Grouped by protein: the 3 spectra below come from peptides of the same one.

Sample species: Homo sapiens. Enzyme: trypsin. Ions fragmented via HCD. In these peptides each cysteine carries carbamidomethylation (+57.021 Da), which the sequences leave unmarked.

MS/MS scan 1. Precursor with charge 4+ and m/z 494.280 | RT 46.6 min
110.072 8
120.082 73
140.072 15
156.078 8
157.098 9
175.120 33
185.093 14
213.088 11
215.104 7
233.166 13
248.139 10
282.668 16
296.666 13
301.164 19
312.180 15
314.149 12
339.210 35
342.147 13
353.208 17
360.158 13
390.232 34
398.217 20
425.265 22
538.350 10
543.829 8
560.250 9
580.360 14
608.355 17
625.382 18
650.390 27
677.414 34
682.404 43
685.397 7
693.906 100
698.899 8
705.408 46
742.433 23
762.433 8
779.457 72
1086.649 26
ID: ETFLPSGRPPLPGSLLHR, 0.99
Peak assignments: 110.07 = imm H | 120.08 = imm F | 157.10 = internal-PS-CO | 175.12 = y1 | 185.09 = internal-PS | 213.09 = b2-H2O | 301.16 = internal-SGR | 312.18 = y2 | 360.16 = b3-H2O | 390.23 = y7++ | 398.22 = internal-PSGR | 425.27 = y3 | 538.35 = y4 | 543.83 = y10++ | 608.36 = y5-NH3 | 625.38 = y5 | 650.39 = y12++ | 682.40 = y6 | 685.40 = y13-NH3++ | 693.91 = y13++ | 742.43 = y14++ | 762.43 = y7-NH3 | 779.46 = y7 | 1086.65 = y10

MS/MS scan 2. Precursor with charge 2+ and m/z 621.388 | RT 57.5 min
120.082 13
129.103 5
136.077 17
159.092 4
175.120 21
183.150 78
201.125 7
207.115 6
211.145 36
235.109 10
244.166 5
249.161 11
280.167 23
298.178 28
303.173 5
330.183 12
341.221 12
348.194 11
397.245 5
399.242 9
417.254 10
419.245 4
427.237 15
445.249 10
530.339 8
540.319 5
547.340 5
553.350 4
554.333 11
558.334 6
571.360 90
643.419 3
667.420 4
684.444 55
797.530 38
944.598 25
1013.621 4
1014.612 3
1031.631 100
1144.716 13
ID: PLSFLLPTVVR, 0.99
Peak assignments: 120.08 = imm F | 175.12 = y1 | 183.15 = a2 | 201.13 = internal-LS | 207.12 = internal-SF-CO | 211.15 = b2 | 235.11 = internal-SF | 280.17 = b3-H2O | 298.18 = b3 | 330.18 = internal-LSF-H2O | 348.19 = internal-LSF | 397.25 = internal-PTVV | 417.25 = a4 | 427.24 = b4-H2O | 445.25 = b4 | 530.34 = a5 | 540.32 = b5-H2O | 553.35 = y5-H2O | 554.33 = y5-NH3 | 558.33 = b5 | 571.36 = y5 | 667.42 = y6-NH3 | 684.44 = y6 | 797.53 = y7 | 944.60 = y8 | 1013.62 = y9-H2O | 1014.61 = y9-NH3 | 1031.63 = y9 | 1144.72 = y10

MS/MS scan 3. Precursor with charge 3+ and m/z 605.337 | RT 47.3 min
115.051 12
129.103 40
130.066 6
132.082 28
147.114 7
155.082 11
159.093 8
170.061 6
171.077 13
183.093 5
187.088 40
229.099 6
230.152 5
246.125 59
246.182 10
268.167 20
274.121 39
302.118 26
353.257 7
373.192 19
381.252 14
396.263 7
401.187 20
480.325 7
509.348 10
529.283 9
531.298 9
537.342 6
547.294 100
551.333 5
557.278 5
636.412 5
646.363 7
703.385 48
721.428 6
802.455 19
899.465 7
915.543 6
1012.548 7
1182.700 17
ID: SWETKPGLLVGVPGM(ox)VK, 0.99
Peak assignments: 129.10 = y1-H2O | 147.11 = y1 | 155.08 = internal-PG | 159.09 = imm W | 230.15 = internal-TK | 246.13 = a2 | 246.18 = y2 | 268.17 = internal-PGL | 274.12 = b2 | 302.12 = internal-PGM(ox) | 381.25 = internal-PGLL | 396.26 = internal-KPGL | 401.19 = internal-VPGM(ox) | 480.33 = internal-PGLLV | 537.34 = internal-PGLLVG | 547.29 = y5 | 646.36 = y6 | 703.39 = y7 | 802.46 = y8 | 899.47 = b8 | 915.54 = y9 | 1012.55 = b9 | 1182.70 = y12

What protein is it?
Glutathione hydrolase 7 (GGT7, Q9UJ14).

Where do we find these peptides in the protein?
SWETKPGLLVGVPGMVK (221-237), ETFLPSGRPPLPGSLLHR (290-307), PLSFLLPTVVR (539-549).

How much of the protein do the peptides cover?
7% coverage, from 46 of 662 residues.